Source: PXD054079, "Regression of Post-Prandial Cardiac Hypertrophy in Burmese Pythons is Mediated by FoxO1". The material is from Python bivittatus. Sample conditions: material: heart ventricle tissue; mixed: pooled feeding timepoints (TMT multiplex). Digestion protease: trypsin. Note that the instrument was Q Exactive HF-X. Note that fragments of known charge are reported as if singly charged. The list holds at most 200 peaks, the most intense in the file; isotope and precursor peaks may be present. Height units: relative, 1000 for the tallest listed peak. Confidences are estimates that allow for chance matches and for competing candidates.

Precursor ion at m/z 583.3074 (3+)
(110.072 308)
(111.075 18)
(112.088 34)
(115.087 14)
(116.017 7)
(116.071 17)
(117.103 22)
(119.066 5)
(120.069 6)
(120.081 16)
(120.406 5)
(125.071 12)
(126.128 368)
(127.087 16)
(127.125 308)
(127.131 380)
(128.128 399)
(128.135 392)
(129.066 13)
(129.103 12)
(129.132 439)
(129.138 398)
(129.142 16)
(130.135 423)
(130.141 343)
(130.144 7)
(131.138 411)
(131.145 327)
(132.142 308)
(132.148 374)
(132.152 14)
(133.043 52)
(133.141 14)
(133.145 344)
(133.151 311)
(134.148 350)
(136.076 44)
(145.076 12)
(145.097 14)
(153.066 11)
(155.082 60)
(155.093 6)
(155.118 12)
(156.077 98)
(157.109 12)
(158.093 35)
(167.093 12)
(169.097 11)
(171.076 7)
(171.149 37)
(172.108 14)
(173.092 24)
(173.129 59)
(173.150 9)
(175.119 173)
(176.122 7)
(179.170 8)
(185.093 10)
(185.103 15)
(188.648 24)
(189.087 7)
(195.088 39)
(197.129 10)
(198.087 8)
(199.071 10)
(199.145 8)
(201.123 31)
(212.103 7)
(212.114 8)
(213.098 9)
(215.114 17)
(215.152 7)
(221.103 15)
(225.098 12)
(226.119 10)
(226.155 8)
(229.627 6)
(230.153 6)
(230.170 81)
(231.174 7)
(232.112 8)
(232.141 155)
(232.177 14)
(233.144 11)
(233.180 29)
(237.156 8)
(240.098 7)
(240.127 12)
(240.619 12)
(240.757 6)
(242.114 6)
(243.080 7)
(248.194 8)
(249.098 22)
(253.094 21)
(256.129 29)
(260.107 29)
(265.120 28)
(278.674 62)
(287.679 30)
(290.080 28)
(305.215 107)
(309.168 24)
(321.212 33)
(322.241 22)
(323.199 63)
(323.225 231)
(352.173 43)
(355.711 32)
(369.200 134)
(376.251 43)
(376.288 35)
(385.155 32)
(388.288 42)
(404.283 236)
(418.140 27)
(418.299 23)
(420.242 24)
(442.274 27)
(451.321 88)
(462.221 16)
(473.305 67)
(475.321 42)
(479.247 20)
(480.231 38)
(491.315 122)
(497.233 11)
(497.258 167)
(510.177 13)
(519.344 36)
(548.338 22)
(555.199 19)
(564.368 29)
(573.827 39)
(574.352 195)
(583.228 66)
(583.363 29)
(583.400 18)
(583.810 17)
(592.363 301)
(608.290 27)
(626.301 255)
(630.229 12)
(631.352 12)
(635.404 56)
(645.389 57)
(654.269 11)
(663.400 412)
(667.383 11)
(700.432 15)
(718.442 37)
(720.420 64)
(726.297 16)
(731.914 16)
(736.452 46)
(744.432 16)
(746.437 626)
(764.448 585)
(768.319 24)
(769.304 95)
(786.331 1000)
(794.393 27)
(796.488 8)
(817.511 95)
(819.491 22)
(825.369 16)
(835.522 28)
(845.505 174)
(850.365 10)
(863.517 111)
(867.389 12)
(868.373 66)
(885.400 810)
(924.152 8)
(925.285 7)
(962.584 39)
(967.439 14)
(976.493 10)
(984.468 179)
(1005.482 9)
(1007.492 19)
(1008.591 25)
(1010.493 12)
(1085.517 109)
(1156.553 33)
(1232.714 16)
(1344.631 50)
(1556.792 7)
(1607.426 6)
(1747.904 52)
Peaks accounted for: 175.119 -> y1 +R | 232.141 -> y2 +G | 369.200 -> y3 +H | 185.103 -> y3++ | 497.258 -> y4 +Q | 626.301 -> y5 +E | 786.331 -> y6 +C(+57.02) | 885.400 -> y7 +V | 984.468 -> y8 +V | 1085.517 -> y9 +T | 1156.553 -> y10 +A | 1344.631 -> y12 +ST | 404.283 -> b1 +(+304.21)-V | 491.315 -> b2 +S | 592.363 -> b3 +T | 663.400 -> b4 +A | 764.448 -> b5 +T | 863.517 -> b6 +V | 962.584 -> b7 +V | 157.109 -> y1-H2O | 158.093 -> y1-NH3 | 215.114 -> y2-NH3 | 352.173 -> y3-NH3 | 479.247 -> y4-H2O | 480.231 -> y4-NH3 | 240.619 -> y4-NH3++ | 608.290 -> y5-H2O | 768.319 -> y6-H2O | 769.304 -> y6-NH3 | 385.155 -> y6-NH3++ | 867.389 -> y7-H2O | 868.373 -> y7-NH3 | 967.439 -> y8-NH3 | 473.305 -> b2-H2O | 574.352 -> b3-H2O | 645.389 -> b4-H2O | 746.437 -> b5-H2O | 845.505 -> b6-H2O | 376.288 -> a1 | 564.368 -> a3 | 635.404 -> a4 | 736.452 -> a5 | 835.522 -> a6 | 1747.904 -> precursor | 145.097 -> int TA-CO | 155.082 -> int TA-H2O | 167.093 -> int HG-CO | 171.076 -> int ST-H2O | 171.149 -> int VV-CO | 173.092 -> int TA | 173.129 -> int TV-CO | 189.087 -> int ST | 195.088 -> int HG | 199.145 -> int VV | 201.123 -> int TV | 232.112 -> int VC(+57.02)-CO | 260.107 -> int VC(+57.02) | 290.080 -> int C(+57.02)E | 418.140 -> int C(+57.02)EQ | 555.199 -> int C(+57.02)EQH | 110.072 -> imm(H) | 112.088 -> imm(R-NH3) | 133.043 -> imm(C(cam)) | 305.215 -> whole tag | 126.128 -> reporter | 127.125 -> reporter | 127.131 -> reporter | 128.128 -> reporter | 128.135 -> reporter | 129.132 -> reporter | 129.138 -> reporter | 129.142 -> reporter | 130.135 -> reporter | 130.141 -> reporter | 130.144 -> reporter | 131.138 -> reporter | 131.145 -> reporter | 132.142 -> reporter | 132.148 -> reporter | 132.152 -> reporter | 133.141 -> reporter | 133.145 -> reporter | 133.151 -> reporter | 134.148 -> reporter | 111.075 -> imm(H) isotope | 176.122 -> y1 isotope | 233.144 -> y2 isotope
ID: (+304.21)-VSTATVVC(+57.02)EQHGR, probability 99%
Modified residues: a TMTpro tag on the N-terminus and carbamidomethylation on C8
Elemental formula: C66[13C]7H123N21[15N]2O24S
Calculated mass: 1746.9008 Da
Backbone bonds with an ion: 12 of 12
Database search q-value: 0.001
Species: Python bivittatus